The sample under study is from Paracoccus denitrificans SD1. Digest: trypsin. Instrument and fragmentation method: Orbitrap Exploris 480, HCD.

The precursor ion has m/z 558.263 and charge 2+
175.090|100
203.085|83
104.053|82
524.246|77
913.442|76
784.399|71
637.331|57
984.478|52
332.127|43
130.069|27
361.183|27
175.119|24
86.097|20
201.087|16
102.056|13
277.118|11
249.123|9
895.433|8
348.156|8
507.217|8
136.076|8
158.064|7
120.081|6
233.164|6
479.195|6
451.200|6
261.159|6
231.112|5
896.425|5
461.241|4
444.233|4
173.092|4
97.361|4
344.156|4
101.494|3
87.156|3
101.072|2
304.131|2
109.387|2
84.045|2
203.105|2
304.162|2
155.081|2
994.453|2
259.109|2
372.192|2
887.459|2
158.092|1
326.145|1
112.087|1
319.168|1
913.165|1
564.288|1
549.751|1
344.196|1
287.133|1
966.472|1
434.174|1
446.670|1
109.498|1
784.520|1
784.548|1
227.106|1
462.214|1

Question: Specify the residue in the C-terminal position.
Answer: Arginine, i.e. R.

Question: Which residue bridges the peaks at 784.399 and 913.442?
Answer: The peaks are 129.043 apart, matching glutamate (E) with residue mass 129.043.

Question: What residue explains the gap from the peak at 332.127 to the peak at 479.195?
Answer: The difference is 147.068, which corresponds to phenylalanine (F), residue mass 147.068.

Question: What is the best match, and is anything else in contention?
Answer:
- MAEFIYGER | 0.99

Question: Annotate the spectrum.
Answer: 84.045 (E-H2O immonium), 86.097 (L/I immonium), 102.056 (E immonium), 104.053 (M immonium), 112.087 (R-NH3 immonium), 120.081 (F immonium), 136.076 (Y immonium), 158.092 (y1-NH3), 173.092 (AE-CO internal), 175.090 (a2), 175.119 (y1), 201.087 (AE internal), 203.085 (b2), 233.164 (FI-CO internal), 249.123 (EF-CO internal), 259.109 (EF-H2O internal), 261.159 (FI internal), 277.118 (EF internal), 287.133 (y2-NH3), 304.131 (a3), 304.162 (y2), 319.168 (y5^2+), 332.127 (b3), 344.156 (y3-NH3), 348.156 (AEF internal), 361.183 (y3), 451.200 (a4), 461.241 (AEFI internal), 479.195 (b4), 507.217 (y4-NH3), 524.246 (y4), 549.751 (prec-NH3^2+), 637.331 (y5), 784.399 (y6), 895.433 (y7-H2O), 913.442 (y7), 966.472 (y8-H2O), 984.478 (y8)

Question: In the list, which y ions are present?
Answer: y1, y2, y3, y4, y5, y6, y7 and y8.

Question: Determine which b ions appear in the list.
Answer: b2, b3 and b4.

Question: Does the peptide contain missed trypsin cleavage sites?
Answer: No, none.

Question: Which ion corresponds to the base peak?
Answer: Assignment for m/z 175.090: a2, i.e. the first 2 residues (MA), charge 1+, minus CO.